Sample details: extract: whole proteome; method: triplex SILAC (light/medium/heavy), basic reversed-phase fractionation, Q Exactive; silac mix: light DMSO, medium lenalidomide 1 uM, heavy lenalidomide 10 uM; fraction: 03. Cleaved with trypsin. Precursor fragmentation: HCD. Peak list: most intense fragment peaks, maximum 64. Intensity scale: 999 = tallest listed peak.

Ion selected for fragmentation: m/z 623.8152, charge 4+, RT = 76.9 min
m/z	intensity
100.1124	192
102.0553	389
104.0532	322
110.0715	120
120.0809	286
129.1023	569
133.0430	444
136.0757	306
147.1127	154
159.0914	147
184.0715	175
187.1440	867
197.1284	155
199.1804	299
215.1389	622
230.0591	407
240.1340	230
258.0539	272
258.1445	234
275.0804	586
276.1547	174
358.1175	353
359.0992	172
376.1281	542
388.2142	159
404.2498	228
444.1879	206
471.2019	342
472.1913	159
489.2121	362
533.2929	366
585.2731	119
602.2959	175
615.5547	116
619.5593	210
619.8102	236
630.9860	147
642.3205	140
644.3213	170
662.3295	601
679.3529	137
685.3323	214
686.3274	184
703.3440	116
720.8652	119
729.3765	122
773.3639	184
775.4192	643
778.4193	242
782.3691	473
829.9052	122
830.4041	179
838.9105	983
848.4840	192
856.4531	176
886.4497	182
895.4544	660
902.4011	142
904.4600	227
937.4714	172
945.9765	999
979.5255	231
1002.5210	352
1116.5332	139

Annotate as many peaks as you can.
147.1127 is y1 | 276.1547 is y2 | 404.2498 is y3 | 533.2929 is y4 | 662.3295 is y5 | 775.4192 is y6 | 388.2142 is y6^2+ | 904.4600 is y7 | 782.3691 is y12^2+ | 838.9105 is y13^2+ | 895.4544 is y14^2+ | 945.9765 is y15^2+ | 630.9860 is y15^3+ | 1002.5210 is y16^2+ | 275.0804 is b2 | 376.1281 is b3 | 489.2121 is b4 | 602.2959 is b5 | 703.3440 is b6 | 729.3765 is b12^2+ | 129.1023 is y1-H2O | 258.1445 is y2-H2O | 644.3213 is y5-H2O | 886.4497 is y7-H2O | 773.3639 is y12-H2O^2+ | 829.9052 is y13-H2O^2+ | 830.4041 is y13-NH3^2+ | 937.4714 is y15-NH3^2+ | 258.0539 is b2-NH3 | 358.1175 is b3-H2O | 359.0992 is b3-NH3 | 471.2019 is b4-H2O | 585.2731 is b5-NH3 | 685.3323 is b6-H2O | 720.8652 is b12-NH3^2+ | 133.0430 is a1 | 619.5593 is parent-NH3^4+ | 187.1440 is internal-TL-CO | 197.1284 is internal-TL-H2O | 215.1389 is internal-TL | 102.0553 is imm. E | 104.0532 is imm. M | 619.8102 is parent-NH3^4+ isotope

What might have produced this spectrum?
- C(+57.02)NTLITLIERENMELEEKEK - 0.99